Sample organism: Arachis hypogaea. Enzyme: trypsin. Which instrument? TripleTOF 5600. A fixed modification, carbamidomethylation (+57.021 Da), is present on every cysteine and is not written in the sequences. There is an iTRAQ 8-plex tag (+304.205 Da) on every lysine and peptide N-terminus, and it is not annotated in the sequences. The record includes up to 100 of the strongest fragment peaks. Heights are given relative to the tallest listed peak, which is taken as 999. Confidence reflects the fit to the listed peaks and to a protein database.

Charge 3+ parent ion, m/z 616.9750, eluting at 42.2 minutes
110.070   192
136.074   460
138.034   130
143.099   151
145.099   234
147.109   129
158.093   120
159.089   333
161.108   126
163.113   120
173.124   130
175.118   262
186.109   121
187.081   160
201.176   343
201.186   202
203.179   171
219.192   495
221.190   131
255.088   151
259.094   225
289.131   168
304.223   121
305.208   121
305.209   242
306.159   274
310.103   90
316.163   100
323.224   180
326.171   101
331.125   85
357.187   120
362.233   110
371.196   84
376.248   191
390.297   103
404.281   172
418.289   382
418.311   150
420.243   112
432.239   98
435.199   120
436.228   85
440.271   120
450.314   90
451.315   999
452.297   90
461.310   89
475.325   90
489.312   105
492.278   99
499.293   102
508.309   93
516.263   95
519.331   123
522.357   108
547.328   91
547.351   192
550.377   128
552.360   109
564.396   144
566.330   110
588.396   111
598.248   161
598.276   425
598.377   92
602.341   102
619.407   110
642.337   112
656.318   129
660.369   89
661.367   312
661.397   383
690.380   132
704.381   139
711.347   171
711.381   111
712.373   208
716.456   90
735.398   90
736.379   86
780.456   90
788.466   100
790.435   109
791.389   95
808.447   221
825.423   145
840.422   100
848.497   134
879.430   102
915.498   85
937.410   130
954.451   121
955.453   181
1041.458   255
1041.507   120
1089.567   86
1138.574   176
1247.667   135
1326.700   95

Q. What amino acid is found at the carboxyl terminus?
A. Arginine [R].

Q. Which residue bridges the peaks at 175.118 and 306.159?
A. Observed difference: 131.041. Matching residue: methionine (M). Residue mass: 131.040.

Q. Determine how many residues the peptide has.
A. Residue count: 12.

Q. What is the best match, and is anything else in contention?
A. LENFSNELYEMR [confident, 99%]

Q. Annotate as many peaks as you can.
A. 136.07: imm Y; 158.09: y(1)-NH3; 175.12: y(1); 289.13: y(2)-NH3; 305.21: intact tag; 306.16: y(2); 331.13: internal SNE; 390.30: a(1); 418.29: b(1); 435.20: y(3); 598.28: y(4); 711.35: y(5); 780.46: a(4); 790.44: b(4)-H2O; 808.45: b(4); 937.41: y(7)-NH3; 954.45: y(7); 1041.46: y(8); 1138.57: b(7)